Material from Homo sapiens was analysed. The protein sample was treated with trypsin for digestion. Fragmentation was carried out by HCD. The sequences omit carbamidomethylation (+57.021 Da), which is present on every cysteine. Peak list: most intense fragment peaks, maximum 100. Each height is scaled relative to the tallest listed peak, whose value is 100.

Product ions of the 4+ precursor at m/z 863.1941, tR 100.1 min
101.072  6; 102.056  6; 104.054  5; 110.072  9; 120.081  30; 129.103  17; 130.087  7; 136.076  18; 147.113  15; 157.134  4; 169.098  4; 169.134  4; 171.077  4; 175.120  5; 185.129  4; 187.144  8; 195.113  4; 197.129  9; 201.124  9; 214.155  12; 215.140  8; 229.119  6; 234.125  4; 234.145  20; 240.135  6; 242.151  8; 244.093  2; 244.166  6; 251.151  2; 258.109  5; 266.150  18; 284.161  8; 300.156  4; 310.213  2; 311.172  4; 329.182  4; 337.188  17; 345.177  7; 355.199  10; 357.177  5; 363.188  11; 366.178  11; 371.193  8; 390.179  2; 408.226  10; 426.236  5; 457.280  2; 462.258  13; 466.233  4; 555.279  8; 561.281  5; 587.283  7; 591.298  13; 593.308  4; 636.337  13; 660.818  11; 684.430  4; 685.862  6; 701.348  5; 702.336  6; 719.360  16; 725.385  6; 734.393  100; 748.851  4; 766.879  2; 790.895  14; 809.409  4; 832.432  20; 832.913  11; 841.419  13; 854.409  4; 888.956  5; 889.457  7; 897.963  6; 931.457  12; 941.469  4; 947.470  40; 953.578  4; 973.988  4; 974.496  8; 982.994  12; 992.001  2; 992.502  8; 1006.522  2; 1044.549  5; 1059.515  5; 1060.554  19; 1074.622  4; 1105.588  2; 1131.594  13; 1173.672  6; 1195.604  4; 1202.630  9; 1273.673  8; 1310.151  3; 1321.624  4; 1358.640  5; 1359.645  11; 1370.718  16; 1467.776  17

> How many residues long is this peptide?
32 residues long.

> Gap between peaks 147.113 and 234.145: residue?
The residue matching the gap of 87.032 is serine (S), residue mass 87.032.

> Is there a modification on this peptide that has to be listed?
Nope.

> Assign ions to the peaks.
m/z 147.113: y1 +K
m/z 234.145: y2 +S
m/z 363.188: y3 +E
m/z 462.258: y4 +V
m/z 591.298: y5 +E
m/z 719.360: y6 +Q
m/z 947.470: y8 +DL
m/z 1060.554: y9 +L
m/z 1131.594: y10 +A
m/z 1202.630: y11 +A
m/z 1273.673: y12 +A
m/z 1370.718: y13 +P
m/z 685.862: y13^2+
m/z 1467.776: y14 +P
m/z 734.393: y14^2+
m/z 329.182: b3 +KAE
m/z 457.280: b4 +K
m/z 701.348: b6 +DE
m/z 931.457: b8 +MV
m/z 466.233: b8^2+
m/z 1059.515: b10 +GA
m/z 587.283: b11^2+ +N
m/z 660.818: b12^2+ +F
m/z 790.895: b14^2+ +FL
m/z 841.419: b15^2+ +T
m/z 561.281: b15^3+
m/z 897.963: b16^2+ +L
m/z 941.469: b17^2+ +S
m/z 992.001: b18^2+ +T
m/z 1195.604: b23^2+
m/z 129.103: y1-H2O
m/z 130.087: y1-NH3
m/z 345.177: y3-H2O
m/z 702.336: y6-NH3
m/z 593.308: y11-NH3^2+
m/z 725.385: y14-H2O^2+
m/z 311.172: b3-H2O
m/z 555.279: b5-NH3
m/z 832.913: b15-NH3^2+
m/z 888.956: b16-H2O^2+
m/z 982.994: b18-H2O^2+
m/z 157.134: internal AL-CO
m/z 169.098: internal PA
m/z 185.129: internal AL
m/z 187.144: internal LT-CO
m/z 195.113: internal PP
m/z 197.129: internal LT-H2O
m/z 201.124: internal LS
m/z 214.155: internal LQ-CO
m/z 215.140: internal LT
m/z 229.119: internal LD
m/z 240.135: internal PAA
m/z 242.151: internal LQ
m/z 258.109: internal QE
m/z 266.150: internal PPA
m/z 300.156: internal ALD
m/z 337.188: internal PPAA
m/z 357.177: internal DLQ
m/z 371.193: internal LQE
m/z 390.179: internal GANF
m/z 408.226: internal FFL
m/z 101.072: immonium Q
m/z 102.056: immonium E
m/z 104.054: immonium M
m/z 120.081: immonium F
m/z 889.457: b16-H2O^2+ M+1

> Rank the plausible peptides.
KAEKDEMVGANFFLTLSTPPAAALDLQEVESK
P(correct): 0.99

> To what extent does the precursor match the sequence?
Theoretical m/z = 863.1932, thus error = +1.1 ppm.

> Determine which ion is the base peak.
The ion y14^2+ accounts for m/z 734.393: the last 14 residues (PPAAALDLQEVESK), charge 2+.

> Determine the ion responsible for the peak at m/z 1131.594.
m/z 1131.594 is y10: the last 10 residues (ALDLQEVESK), charge 1+.

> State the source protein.
Sorting nexin-18 (SNX18, Q96RF0), residues 396 to 427.